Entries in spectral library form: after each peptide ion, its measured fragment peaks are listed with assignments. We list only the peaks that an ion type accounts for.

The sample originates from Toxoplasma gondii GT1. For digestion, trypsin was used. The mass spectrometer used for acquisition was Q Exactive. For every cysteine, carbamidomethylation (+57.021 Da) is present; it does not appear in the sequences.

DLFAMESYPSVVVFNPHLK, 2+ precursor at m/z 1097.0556
201.123,0.11(a2) 203.084,0.04(int AM) 219.112,0.04(int FA) 229.118,0.20(b2) 235.119,0.12(int PH) 261.089,0.08(int ME)
348.119,0.05(int MES) 376.186,0.36(b3) 397.254,0.08(y3) 447.222,0.34(b4) 479.196,0.05(int FAME) 494.307,0.45(y4)
550.267,0.05(a5) 578.262,0.10(b5) 591.326,0.04(y5-NH3) 608.351,0.08(y5) 679.305,0.12(a6) 707.305,0.06(b6)
755.424,0.17(y6) 776.333,0.05(b7-H2O) 794.341,0.05(b7) 854.489,0.16(y7) 953.564,0.14(y8) 1139.657,0.04(y10)
1219.669,0.07(y11-NH3) 1236.707,1.00(y11) 1399.777,0.17(y12) 1486.797,0.22(y13) 1597.830,0.04(y14-H2O) 1615.840,0.15(y14)
1746.880,0.07(y15) 1817.925,0.04(y16)
Certainty: 99%

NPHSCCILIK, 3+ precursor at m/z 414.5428
86.097,1.00(imm L/I) 87.056,0.28(a1) 110.072,0.16(imm H) 129.102,0.41(y1-H2O) 130.087,0.35(y1-NH3) 133.043,0.18(imm C(cam))
147.113,0.71(y1) 187.144,0.08(y3^2+) 199.181,0.20(int IL-CO) 227.175,0.13(int IL) 235.118,0.15(int PH) 242.186,0.05(y2-H2O)
260.197,0.27(y2) 373.282,0.42(y3) 387.203,0.04(int CIL) 419.170,0.05(b4-NH3) 486.364,0.14(y4) 515.763,0.10(y8^2+)
564.290,0.05(y9^2+) 579.196,0.07(b5-NH3) 646.395,0.08(y5) 755.292,0.04(int PHSCCI) 756.264,0.04(b6) 893.453,0.11(y7)
Certainty: 99%

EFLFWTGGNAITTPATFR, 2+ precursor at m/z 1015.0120
159.091,0.14(imm W) 175.119,0.11(y1) 233.166,0.06(int FL-CO) 249.122,0.26(a2) 259.108,0.09(b2-H2O) 261.159,0.09(int FL)
277.118,0.49(b2) 322.186,0.07(y2) 334.153,0.12(int FW) 372.192,0.21(b3-H2O) 390.202,0.35(b3) 509.273,0.06(a4)
519.264,0.05(b4-H2O) 537.266,0.09(b4) 548.286,0.05(int LFWT) 574.305,0.07(y5-NH3) 591.324,0.62(y5) 692.369,0.19(y6)
705.327,0.05(b5-H2O) 723.346,0.09(b5) 793.418,0.51(y7) 824.386,0.05(b6) 906.510,0.30(y8) 977.542,0.23(y9)
1091.576,0.13(y10) 1105.522,0.07(b10-H2O) 1148.599,0.26(y11) 1205.624,0.76(y12) 1288.677,0.06(y13-H2O) 1289.641,0.06(y13-NH3)
1290.647,0.06(y13-NH3 M+1) 1306.673,1.00(y13) 1492.748,0.55(y14) 1639.813,0.15(y15)
Certainty: 99%